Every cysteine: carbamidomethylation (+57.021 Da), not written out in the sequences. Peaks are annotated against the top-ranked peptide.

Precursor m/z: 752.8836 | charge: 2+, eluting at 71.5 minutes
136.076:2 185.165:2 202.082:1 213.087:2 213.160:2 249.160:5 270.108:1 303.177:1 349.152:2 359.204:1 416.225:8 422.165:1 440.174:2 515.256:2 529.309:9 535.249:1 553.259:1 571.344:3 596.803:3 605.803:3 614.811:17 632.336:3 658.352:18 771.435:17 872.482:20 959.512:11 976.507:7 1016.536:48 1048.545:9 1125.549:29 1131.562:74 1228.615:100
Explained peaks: 1228.615 -> y(12); 1131.562 -> y(11); 1016.536 -> y(10); 872.482 -> y(8); 658.352 -> y(6); 771.435 -> y(7); 614.811 -> y(12)²⁺; 959.512 -> y(9); 529.309 -> y(5); 416.225 -> y(4); 249.160 -> a(2); 605.803 -> y(12)-H2O²⁺; 213.087 -> PD internal; 136.076 -> immonium Y; 270.108 -> PDG internal; 359.204 -> y(3)
Best match: YLPDGSTIEIGPSR (almost certain)
Modified residues: none; Elemental formula: C66H105N17O23; Error: -2.8 ppm; Matched intensity: 83%; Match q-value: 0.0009; Source protein: Alpha-centractin (ACTR1A, P61163); Taxon: Homo sapiens; Precursor neutral mass: 1503.753 Da; Termini: one end was not made by the enzyme

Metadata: Species: Homo sapiens. Protein cleavage by trypsin. Instrument used: Q Exactive.